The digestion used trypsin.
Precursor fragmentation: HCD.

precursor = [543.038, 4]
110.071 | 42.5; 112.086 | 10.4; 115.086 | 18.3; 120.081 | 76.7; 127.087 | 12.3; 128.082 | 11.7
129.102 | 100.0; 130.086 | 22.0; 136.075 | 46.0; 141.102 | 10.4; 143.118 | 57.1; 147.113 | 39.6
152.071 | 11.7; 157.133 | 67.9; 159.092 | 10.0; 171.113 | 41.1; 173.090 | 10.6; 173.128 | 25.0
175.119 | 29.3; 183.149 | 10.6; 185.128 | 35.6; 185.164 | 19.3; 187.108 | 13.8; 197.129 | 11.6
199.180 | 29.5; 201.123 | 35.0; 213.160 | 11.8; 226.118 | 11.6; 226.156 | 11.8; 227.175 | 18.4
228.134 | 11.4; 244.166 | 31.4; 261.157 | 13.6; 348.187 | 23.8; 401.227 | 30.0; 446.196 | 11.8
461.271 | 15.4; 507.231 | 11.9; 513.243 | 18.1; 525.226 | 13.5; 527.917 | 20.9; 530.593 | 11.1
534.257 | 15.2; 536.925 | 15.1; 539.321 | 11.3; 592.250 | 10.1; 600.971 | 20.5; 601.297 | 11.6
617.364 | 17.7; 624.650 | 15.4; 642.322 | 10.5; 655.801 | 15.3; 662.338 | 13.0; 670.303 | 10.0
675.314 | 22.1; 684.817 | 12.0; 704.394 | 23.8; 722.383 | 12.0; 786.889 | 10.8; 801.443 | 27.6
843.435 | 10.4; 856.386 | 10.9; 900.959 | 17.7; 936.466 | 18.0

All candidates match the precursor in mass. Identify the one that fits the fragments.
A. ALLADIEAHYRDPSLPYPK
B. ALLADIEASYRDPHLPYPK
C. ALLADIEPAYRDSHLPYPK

Result: A, ALLADIEAHYRDPSLPYPK. b and y ions matched: 15 for A, 12 for B and 12 for C.

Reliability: confident
Fragment annotation: 110.07: H immonium, 112.09: R-NH3 immonium, 129.10: y1-H2O, 130.09: y1-NH3, 136.08: Y immonium, 147.11: y1, 157.13: a2, 185.13: b2, 226.16: y2-H2O, 244.17: y2, 401.23: y7++, 600.97: y15+++, 617.36: y5, 624.65: y16+++, 662.34: y17+++, 704.39: y6, 722.38: y12++, 786.89: y13++, 801.44: y7, 843.44: y14++, 900.96: y15++, 936.47: y16++